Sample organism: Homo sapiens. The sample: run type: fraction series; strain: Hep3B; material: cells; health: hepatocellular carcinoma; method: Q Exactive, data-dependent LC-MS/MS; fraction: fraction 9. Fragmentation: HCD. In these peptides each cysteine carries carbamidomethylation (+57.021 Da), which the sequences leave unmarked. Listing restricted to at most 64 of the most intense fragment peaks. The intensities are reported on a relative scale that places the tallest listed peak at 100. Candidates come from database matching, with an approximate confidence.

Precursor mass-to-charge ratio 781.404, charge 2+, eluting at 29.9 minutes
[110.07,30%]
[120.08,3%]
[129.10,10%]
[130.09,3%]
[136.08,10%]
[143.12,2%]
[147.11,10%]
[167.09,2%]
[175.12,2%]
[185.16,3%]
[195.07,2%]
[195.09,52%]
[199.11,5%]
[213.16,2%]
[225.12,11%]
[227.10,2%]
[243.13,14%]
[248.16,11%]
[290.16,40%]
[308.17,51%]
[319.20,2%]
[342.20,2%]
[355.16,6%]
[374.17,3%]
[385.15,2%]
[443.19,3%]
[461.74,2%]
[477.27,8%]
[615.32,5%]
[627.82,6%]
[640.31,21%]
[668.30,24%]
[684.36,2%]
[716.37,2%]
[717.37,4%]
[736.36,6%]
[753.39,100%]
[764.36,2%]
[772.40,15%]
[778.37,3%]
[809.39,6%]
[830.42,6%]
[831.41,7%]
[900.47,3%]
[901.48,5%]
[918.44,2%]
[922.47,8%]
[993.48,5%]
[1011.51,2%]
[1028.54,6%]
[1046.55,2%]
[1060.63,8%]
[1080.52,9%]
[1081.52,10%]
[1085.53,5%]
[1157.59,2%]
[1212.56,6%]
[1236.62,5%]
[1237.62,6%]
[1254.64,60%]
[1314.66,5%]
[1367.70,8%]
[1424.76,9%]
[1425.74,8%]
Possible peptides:
1. HGLPEQFLYGTATK | 0.99
Mods: none
Formula: C72H108N18O21
Theoretical neutral mass: 1560.7936 Da
Matched intensity: 59%
Source protein: DNA topoisomerase 2-beta (TOP2B, Q02880)
Taxon: Homo sapiens
Precursor neutral mass: 1560.793 Da
Residues whose order the peaks leave open: G10-T11
Peaks accounted for: 147.11 is y1+ | 248.16 is y2+ | 319.20 is y3+ | 477.27 is y5+ | 900.47 is y8+ | 1028.54 is y9+ | 1157.59 is y10+ | 1254.64 is y11+ | 627.82 is y11++ | 1367.70 is y12+ | 684.36 is y12++ | 1424.76 is y13+ | 195.09 is b2+ | 308.17 is b3+ | 809.39 is b7+ | 922.47 is b8+ | 461.74 is b8++ | 1085.53 is b9+ | 1314.66 is b12+ | 129.10 is y1-H2O+ | 130.09 is y1-NH3+ | 1011.51 is y9-NH3+ | 1236.62 is y11-H2O+ | 1237.62 is y11-NH3+ | 290.16 is b3-H2O+ | 167.09 is a2+ | 772.40 is precursor-H2O++ | 199.11 is internal PE-CO | 227.10 is internal PE | 355.16 is internal PEQ | 615.32 is internal PEQFL | 778.37 is internal PEQFLY | 110.07 is imm H | 120.08 is imm F | 136.08 is imm Y